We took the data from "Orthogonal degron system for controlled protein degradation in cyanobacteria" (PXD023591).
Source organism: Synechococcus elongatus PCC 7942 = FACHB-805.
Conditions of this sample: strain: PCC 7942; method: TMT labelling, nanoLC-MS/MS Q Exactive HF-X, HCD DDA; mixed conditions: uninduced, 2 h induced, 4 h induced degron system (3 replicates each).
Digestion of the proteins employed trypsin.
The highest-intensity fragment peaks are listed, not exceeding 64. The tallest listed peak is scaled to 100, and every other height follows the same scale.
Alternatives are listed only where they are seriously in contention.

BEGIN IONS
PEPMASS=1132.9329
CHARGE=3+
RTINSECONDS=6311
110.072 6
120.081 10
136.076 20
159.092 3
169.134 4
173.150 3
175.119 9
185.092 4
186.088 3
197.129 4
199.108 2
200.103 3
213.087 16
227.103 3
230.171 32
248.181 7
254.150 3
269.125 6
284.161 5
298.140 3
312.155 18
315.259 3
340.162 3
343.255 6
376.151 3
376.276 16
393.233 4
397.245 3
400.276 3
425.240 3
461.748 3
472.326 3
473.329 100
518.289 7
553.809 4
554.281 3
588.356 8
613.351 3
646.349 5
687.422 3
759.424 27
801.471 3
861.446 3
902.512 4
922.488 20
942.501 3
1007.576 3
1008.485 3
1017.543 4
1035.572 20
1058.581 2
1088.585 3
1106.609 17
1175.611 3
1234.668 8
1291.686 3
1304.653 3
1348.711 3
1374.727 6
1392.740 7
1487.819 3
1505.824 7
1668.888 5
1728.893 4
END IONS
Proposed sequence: [+229.1629]-LGPFDYLAQGTLYPDVIESADTNVDPK[+229.1629]
ID confidence: 0.99
Modifications: a TMT 6/10/11-plex tag on the N-terminus and a TMT 6/10/11-plex tag on K27
Chemical formula: C149[13C]8H240N32[15N]2O49
Mass error: +6.7 ppm
Share of listed intensity explained: 79%
Backbone bonds with an ion: 21 of 26
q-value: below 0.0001
Precursor neutral mass: 3395.777 Da
What each peak is:
m/z 120.081: F immonium
m/z 136.076: Y immonium
m/z 185.092: internal PD-CO
m/z 186.088: internal QG
m/z 200.103: internal AQ
m/z 213.087: internal PD
m/z 230.171: intact tag
m/z 312.155: internal PDV
m/z 315.259: a1+
m/z 343.255: b1+
m/z 376.151: internal YPD
m/z 376.276: y1+
m/z 400.276: b2+
m/z 425.240: internal PDVI
m/z 473.329: y2+
m/z 554.281: internal PDVIE
m/z 588.356: y3+
m/z 687.422: y4+
m/z 759.424: b5+
m/z 801.471: y5+
m/z 902.512: y6+
m/z 922.488: b6+
m/z 1007.576: a7+
m/z 1017.543: y7+
m/z 1035.572: b7+
m/z 1088.585: y8+
m/z 1106.609: b8+
m/z 1175.611: y9+
m/z 1234.668: b9+
m/z 1291.686: b10+
m/z 1304.653: y10+
m/z 1374.727: b11-H2O+
m/z 1392.740: b11+
m/z 1487.819: b12-H2O+
m/z 1505.824: b12+
m/z 1668.888: b13+
m/z 1728.893: y14+